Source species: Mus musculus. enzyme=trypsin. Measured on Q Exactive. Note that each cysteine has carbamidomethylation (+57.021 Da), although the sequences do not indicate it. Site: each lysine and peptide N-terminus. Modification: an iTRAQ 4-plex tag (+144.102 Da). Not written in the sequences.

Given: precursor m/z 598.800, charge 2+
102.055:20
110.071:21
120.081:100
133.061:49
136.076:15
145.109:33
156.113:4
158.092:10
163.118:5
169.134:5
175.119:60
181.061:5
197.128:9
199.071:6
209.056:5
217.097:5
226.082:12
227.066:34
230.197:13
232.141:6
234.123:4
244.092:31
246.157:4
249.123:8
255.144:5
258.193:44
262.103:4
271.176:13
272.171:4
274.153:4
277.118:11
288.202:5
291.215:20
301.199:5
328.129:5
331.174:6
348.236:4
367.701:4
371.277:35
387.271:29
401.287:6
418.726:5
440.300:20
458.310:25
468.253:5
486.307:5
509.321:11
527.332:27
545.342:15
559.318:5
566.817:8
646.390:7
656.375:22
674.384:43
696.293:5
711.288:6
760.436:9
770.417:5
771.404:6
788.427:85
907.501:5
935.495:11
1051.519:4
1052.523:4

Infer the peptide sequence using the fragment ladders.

The precursor ion (m/z 598.800, charge 2+) has a neutral mass of 1195.585 Da.

Stepping through the b ions from the N-terminus, beginning from a proton (1.007):
b1 258.193: +257.186 = L/I with the terminal +144.10
b2 371.277: +113.084 = L/I
b3 458.310: +87.033 = S
b4 545.342: +87.032 = S
b5 674.384: +129.042 = E
b6 788.427: +114.043 = N
b7 935.495: +147.068 = F
Final b -> MH+ less water: 243.09 = a gap consistent with D + Q, or E + N, or G + W

That gives LLSSENF<gap 243.09>; these steps do not settle the rest. I and L are not distinguished.

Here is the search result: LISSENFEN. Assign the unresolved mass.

243.09 Da is EN, whose residues add up to 243.086.
The whole peptide comes to 1195.584 Da, against 1195.585 measured.

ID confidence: 99%
Labelled peaks:
133.06: y1 +N
262.10: y2 +E
258.19: b1 +L
371.28: b2 +I
458.31: b3 +S
545.34: b4 +S
674.38: b5 +E
788.43: b6 +N
935.50: b7 +F
244.09: y2-H2O
440.30: b3-H2O
527.33: b4-H2O
656.38: b5-H2O
770.42: b6-H2O
771.40: b6-NH3
230.20: a1
646.39: a5
760.44: a6
907.50: a7
249.12: internal-FE-CO
277.12: internal-FE
102.06: imm(E)
120.08: imm(F)
145.11: intact tag